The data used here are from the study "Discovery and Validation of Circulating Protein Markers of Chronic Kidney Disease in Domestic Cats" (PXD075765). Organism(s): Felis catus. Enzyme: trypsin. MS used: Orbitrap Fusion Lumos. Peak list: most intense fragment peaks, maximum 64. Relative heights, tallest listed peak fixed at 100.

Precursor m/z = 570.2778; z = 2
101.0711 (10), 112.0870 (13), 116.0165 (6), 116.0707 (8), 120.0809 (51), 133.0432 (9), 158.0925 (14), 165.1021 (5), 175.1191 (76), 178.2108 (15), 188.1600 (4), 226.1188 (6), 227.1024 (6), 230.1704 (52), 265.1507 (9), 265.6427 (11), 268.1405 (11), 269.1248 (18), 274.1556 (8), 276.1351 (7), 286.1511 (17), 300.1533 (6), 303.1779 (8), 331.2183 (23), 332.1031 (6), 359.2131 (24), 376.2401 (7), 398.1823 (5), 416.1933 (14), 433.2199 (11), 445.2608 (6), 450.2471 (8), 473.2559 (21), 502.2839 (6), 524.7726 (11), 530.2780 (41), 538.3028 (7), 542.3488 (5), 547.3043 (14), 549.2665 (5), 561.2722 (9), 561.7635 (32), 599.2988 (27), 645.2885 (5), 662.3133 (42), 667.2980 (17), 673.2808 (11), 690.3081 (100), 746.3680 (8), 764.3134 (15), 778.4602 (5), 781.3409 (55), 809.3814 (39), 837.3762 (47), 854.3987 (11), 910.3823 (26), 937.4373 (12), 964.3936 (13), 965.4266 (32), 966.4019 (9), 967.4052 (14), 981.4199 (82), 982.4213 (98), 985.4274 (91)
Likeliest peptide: [TMT6plex]-ENGC[Carbamidomethyl]FQR (0.99)
PTMs: a TMT 6/10/11-plex tag on the N-terminus and carbamidomethylation on C4
Molecular formula: C44[13C]4H75N14[15N]O15S
Precursor error: +1.6 ppm
Share of listed intensity explained: 59%
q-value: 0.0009
Organism: Felis catus
Order taken from the database: none
Annotated peaks: 101.0711 immonium Q, 112.0870 immonium R-NH3, 120.0809 immonium F, 133.0432 immonium C(cam), 158.0925 y1-NH3, 175.1191 y1, 230.1704 whole tag, 276.1351 FQ internal, 286.1511 y2-NH3, 303.1779 y2, 331.2183 a1, 332.1031 NGC[Carbamidomethyl] internal, 359.2131 b1, 433.2199 y3-NH3, 445.2608 a2, 450.2471 y3, 473.2559 b2, 502.2839 a3, 530.2780 b3, 561.2722 p-H2O++, 561.7635 p-NH3++, 662.3133 a4, 667.2980 y5, 673.2808 b4-NH3, 690.3081 b4, 764.3134 y6-NH3, 781.3409 y6, 809.3814 a5, 837.3762 b5, 937.4373 a6, 965.4266 b6